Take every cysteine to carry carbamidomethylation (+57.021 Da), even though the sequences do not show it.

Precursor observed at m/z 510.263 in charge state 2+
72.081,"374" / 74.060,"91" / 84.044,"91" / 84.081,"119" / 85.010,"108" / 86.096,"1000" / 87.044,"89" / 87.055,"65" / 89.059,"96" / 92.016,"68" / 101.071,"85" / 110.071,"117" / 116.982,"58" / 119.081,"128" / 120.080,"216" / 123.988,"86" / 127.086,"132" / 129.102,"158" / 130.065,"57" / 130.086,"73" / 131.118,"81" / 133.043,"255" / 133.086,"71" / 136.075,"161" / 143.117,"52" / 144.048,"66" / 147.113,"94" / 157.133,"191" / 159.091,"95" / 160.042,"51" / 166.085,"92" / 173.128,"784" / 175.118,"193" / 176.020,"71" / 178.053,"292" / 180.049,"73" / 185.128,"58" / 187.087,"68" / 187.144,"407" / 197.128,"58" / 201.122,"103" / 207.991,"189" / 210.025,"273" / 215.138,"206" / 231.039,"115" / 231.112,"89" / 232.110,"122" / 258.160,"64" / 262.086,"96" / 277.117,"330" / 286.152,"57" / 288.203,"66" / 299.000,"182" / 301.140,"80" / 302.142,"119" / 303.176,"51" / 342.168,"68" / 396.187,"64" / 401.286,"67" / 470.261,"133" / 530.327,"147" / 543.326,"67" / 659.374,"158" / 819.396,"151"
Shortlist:
- SLCEELIR (0.99)
Calculated monoisotopic mass: 1018.5117 Da; Bonds covered: 6 of 7; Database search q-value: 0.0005; Source protein: RING finger protein 17 (Rnf17, Q99MV7); Organism: Mus musculus; Stretches of unproven order: S1-L2
Assigned peaks:
84.04,imm(E-H2O)
86.10,imm(L/I)
133.04,imm(C(cam))
173.13,a2+
175.12,y1+
201.12,b2+
288.20,y2+
401.29,y3+
530.33,y4+
659.37,y5+
819.40,y6+

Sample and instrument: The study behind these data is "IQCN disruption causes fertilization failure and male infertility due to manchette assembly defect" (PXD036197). Organism of origin: Mus musculus. The sample: strain: C57BL/6J; material: testis; time: 8 weeks of age; extract: calmodulin immunoprecipitation eluate. The digest was prepared with trypsin. Instrument | Q Exactive HF. Where isotope peaks gave a fragment's charge, it was converted to its singly charged m/z.